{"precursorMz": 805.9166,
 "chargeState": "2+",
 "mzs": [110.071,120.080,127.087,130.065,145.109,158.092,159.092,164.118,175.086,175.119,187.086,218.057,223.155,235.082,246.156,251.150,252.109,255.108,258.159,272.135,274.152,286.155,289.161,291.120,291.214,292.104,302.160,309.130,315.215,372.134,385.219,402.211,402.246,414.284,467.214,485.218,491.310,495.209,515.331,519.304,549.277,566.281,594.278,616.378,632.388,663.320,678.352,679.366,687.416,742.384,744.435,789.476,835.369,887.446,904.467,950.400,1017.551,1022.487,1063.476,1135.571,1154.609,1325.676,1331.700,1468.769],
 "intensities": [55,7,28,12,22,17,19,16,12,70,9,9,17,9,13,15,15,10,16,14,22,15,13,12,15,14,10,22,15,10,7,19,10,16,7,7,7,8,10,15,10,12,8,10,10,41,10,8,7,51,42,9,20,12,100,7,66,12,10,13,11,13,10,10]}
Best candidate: VWGNHLC[Carbamidomethyl]GATLLNR
Estimated confidence: 0.99
Next best: none
Calculated mass: 1609.8147 Da; Mass error: +2.4 ppm; Matched intensity: 53%; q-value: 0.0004; From protein: Testisin (Prss21, Q9JHJ7); Protein positions: 74-87; Organism: Mus musculus; Neutral mass: 1609.819 Da; Stretches of unproven order: V1-W2, G3-N4
Peak labels:
m/z 904.467: y8
m/z 175.119: y1
m/z 1017.551: y9
m/z 110.071: imm(H)
m/z 744.435: y7
m/z 309.130: int GNH
m/z 159.092: imm(W)
m/z 158.092: y1-NH3
m/z 223.155: int HL-CO
m/z 258.159: a2
m/z 286.155: b2
m/z 251.150: int HL
m/z 252.109: int NH
m/z 272.135: y2-NH3
m/z 289.161: y2
m/z 1325.676: y12
m/z 566.281: a5
m/z 887.446: y8-NH3
m/z 1154.609: y10
m/z 402.246: y3
m/z 616.378: y5
m/z 515.331: y4
m/z 594.278: b5
m/z 495.209: int WGNH
m/z 385.219: y3-NH3
m/z 687.416: y6

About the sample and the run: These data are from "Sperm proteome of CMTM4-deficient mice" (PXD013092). The sample was prepared from Mus musculus. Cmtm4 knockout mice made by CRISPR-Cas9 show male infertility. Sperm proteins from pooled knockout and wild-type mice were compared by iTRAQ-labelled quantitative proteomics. Sample conditions: material: sperm; itraq mix: Cmtm4 knockout and wild type. Proteins were proteolysed with trypsin. Mass spectrometer used: Q Exactive.